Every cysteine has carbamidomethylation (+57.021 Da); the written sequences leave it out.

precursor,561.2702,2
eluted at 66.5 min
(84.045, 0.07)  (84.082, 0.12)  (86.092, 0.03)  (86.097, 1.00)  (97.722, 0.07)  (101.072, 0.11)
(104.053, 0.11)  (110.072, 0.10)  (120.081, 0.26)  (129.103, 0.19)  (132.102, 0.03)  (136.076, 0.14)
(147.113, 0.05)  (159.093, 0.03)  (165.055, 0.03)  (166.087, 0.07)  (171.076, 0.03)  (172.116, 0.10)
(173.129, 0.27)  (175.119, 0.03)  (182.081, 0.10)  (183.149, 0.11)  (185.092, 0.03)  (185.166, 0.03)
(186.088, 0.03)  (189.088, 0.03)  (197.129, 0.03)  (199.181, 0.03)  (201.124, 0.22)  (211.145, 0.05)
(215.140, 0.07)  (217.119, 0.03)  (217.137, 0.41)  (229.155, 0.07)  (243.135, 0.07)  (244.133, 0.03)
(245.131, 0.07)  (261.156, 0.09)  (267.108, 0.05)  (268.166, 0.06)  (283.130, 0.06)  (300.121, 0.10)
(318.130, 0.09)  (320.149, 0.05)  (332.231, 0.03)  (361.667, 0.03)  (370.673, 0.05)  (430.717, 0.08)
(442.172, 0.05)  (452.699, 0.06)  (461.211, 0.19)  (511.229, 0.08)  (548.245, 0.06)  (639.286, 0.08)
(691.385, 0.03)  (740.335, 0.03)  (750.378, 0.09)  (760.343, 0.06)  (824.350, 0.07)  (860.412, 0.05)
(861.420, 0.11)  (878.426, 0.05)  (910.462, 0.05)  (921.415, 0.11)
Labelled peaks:
- 182.08: y_1 +Y
- 283.13: y_2 +T
- 548.25: y_4 +HQ
- 824.35: y_6 +FE
- 921.42: y_7 +P
- 461.21: y_7(2+)
- 201.12: b_2 +IS
- 452.70: y_7-NH3(2+)
- 173.13: a_2
- 185.09: internal SP
- 245.13: internal PF
- 267.11: internal EH
- 511.23: internal PFEH
- 639.29: internal PFEHQ
- 740.34: internal PFEHQT
- 84.05: imm(E-H2O)
- 86.10: imm(L/I)
- 101.07: imm(Q)
- 110.07: imm(H)
- 120.08: imm(F)
- 136.08: imm(Y)
Top candidate: ISPFEHQTY (95%)
PTMs: none; Elemental formula: C52H72N12O16; Monoisotopic mass: 1120.5189 Da; Matched intensity: 52%; From protein: Mitogen-activated protein kinase (NEMVEDRAFT_v1g116697, A7SFQ0); Organism: Nematostella vectensis; Measured neutral mass: 1120.526 Da; Cleavage: one end was not made by the enzyme; Residues the ladder does not order: I1-S2, F4-E5, H6-Q7

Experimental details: Source species: Nematostella vectensis. Experimental condition: material: whole polyps (3 females pooled); strain: North Carolina population; treatment: control (20 °C, normal conditions). Digestion enzyme: trypsin. Spectra were acquired by HCD fragmentation; the instrument was Q Exactive.